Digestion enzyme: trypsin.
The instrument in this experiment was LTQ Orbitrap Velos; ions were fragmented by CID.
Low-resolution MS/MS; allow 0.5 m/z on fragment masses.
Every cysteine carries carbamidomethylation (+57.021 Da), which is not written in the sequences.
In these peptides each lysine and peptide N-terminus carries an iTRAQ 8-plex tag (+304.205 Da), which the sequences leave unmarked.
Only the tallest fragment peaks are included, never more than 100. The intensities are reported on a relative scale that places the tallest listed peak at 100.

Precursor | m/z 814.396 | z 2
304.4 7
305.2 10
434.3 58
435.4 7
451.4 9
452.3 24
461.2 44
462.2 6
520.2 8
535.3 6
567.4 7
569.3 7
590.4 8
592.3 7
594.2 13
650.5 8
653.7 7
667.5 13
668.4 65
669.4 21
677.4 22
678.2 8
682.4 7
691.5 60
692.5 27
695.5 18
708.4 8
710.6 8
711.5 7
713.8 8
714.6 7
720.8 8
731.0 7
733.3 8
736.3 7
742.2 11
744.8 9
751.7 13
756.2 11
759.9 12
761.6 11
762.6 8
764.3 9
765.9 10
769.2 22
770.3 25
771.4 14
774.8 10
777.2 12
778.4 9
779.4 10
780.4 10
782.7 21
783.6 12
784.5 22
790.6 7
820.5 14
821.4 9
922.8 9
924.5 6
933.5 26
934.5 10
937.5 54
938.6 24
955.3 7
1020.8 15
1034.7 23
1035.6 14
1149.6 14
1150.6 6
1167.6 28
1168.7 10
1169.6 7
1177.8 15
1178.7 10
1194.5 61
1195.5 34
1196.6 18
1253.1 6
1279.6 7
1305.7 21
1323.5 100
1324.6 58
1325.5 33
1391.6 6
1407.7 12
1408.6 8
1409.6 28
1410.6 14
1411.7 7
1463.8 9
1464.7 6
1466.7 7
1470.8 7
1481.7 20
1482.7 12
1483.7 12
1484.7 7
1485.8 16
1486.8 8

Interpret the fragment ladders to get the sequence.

The 2+ precursor at m/z 814.396 corresponds to a neutral mass of 1626.777 Da.

y-ion ladder, read starting at the C-terminus, from H2O plus a proton (19.018):
y? 461.2: +442.2 = residues not identified by this step
y? 590.4: +129.2 = E
y? 691.5: +101.1 = T
y? 820.5: +129.0 = E
y? 933.5: +113.0 = L/I
y? 1034.7: +101.2 = T
y? 1194.5: +159.8 = C(+57.02)
Final y -> MH+: 433.3 = E with the terminal +304.21

b ladder, starting at 1.007 for a proton, read from the N-terminus:
b1 434.3: +433.3 = E with the terminal +304.21
b2 594.2: +159.9 = C(+57.02)
b3 695.5: +101.3 = T
b5 937.5: +242.0 = possibly E + L/I, or N + Q
b7 1167.6: +230.1 = possibly D + D, or E + T, or M + V
From the last b ion up to MH+ less water: 442.2 = residues not identified by this step

Result: ECTLETE{442.2}, incomplete where a mass is shown. Each L may be isoleucine.

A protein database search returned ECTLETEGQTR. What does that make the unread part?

442.2 Da is GQTR, whose residues add up to 442.229.
Calculated mass 1626.783 Da; observed 1626.777 Da.

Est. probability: 0.99
Identified fragments: b1 = 434.3, b1 M+1 = 435.4, y4 = 461.2, y4 M+1 = 462.2, y5 = 590.4, b2 = 594.2, b3-H2O = 677.4, b3-H2O M+1 = 678.2, y6 = 691.5, y6 M+1 = 692.5, b3 = 695.5, b4-H2O = 790.6, y7 = 820.5, y7 M+1 = 821.4, y8 = 933.5, y8 M+1 = 934.5, b5 = 937.5, b5 M+1 = 938.6, y9 = 1034.7, y9 M+1 = 1035.6, b7-H2O = 1149.6, b7 = 1167.6, b7 M+1 = 1168.7, y10 = 1194.5, y10 M+1 = 1195.5